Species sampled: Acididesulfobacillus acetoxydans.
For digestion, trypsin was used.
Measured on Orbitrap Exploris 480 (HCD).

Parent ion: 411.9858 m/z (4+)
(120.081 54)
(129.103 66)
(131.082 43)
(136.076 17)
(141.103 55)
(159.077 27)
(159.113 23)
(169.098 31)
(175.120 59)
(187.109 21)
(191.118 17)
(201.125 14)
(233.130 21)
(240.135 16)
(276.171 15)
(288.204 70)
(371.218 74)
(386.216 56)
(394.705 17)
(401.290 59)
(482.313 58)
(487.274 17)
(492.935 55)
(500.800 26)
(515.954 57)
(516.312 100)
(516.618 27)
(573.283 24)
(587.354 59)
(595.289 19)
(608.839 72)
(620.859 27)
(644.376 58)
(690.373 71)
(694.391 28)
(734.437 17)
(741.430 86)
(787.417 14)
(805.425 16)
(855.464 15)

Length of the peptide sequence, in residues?
15 residues.

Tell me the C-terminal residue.
R, arginine.

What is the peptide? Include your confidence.
VSAFKEKNPGADIIR
Conf.: 0.99

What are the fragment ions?
y1: 175.12
y2: 288.20
y3: 401.29
y4: 516.31
y5: 587.35
y6: 644.38
y7: 741.43
y7^2+: 371.22
y11^2+: 620.86
y12^2+: 694.39
y14^3+: 515.95
b2: 187.11
b2-18: 169.10
b3-18: 240.14
a2: 159.11
internal SA-28: 131.08
internal SA: 159.08
internal FK: 276.17
immonium F: 120.08